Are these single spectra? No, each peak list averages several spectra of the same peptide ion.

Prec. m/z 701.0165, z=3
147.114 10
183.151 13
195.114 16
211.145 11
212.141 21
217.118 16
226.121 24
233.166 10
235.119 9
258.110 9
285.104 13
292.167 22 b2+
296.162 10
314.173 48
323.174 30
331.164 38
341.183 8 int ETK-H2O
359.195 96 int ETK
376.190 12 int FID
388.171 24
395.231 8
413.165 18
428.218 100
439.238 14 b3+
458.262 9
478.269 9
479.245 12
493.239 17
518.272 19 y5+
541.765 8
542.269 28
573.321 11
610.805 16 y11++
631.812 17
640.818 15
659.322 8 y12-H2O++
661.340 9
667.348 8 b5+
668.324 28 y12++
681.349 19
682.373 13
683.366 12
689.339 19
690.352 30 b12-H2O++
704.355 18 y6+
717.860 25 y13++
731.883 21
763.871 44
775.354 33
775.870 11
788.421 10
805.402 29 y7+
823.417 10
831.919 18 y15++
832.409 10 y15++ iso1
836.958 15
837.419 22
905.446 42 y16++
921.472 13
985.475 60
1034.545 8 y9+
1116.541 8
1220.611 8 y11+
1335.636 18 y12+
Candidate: YKFIDVN(+0.98)GETKTWTGQGR, probability 0.99
PTMs: deamidation on N7; Molecular formula: C94H141N25O30; Theoretical neutral mass: 2100.0276 Da; Share of listed intensity explained: 33%

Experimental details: Sample source (organism): Escherichia coli. Fragmentation: HCD.